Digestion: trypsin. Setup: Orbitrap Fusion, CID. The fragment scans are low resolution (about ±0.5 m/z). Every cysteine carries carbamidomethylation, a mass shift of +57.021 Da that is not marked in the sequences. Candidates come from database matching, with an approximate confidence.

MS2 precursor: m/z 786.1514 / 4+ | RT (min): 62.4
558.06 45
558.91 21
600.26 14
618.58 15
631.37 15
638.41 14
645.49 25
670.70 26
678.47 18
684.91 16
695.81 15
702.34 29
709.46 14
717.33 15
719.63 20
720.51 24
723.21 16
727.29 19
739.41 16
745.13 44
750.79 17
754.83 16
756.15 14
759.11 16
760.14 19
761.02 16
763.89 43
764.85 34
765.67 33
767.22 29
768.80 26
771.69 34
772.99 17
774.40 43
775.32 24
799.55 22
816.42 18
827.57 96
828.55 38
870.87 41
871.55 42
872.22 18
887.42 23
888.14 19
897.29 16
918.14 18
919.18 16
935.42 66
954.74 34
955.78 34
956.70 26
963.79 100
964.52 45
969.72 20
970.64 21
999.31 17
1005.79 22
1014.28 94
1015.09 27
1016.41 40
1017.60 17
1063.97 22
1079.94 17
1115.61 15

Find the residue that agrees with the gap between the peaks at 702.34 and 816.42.
Gap 114.08: asparagine (N), residue mass 114.04.

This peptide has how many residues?
Peptide length = 30 residues.

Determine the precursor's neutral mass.
Evaluating 4 × (m/z − 1.00728) gives 3140.576 Da.

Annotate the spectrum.
963.79 y19 2+, 827.57 y16 2+, 1014.28 y20 2+, 935.42 y18 2+, 870.87 y17 2+, 1016.41 b9, 702.34 b6, 887.42 b8, 816.42 b7, 1017.60 b9 isotope, 739.41 y6, 1115.61 b10, 631.37 b5

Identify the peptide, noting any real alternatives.
MQEELANAEVTGQSGAGLVSVVMTGRHDVR
How sure: 99%
Competing matches: n/a

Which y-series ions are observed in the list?
y6, y16, y17, y18, y19 and y20.

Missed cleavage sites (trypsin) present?
missed=1; after R26.

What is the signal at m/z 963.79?
The ion observed at m/z 963.79 is y19 2+. It represents the last 19 residues (GQSGAGLVSVVMTGRHDVR), charge 2+.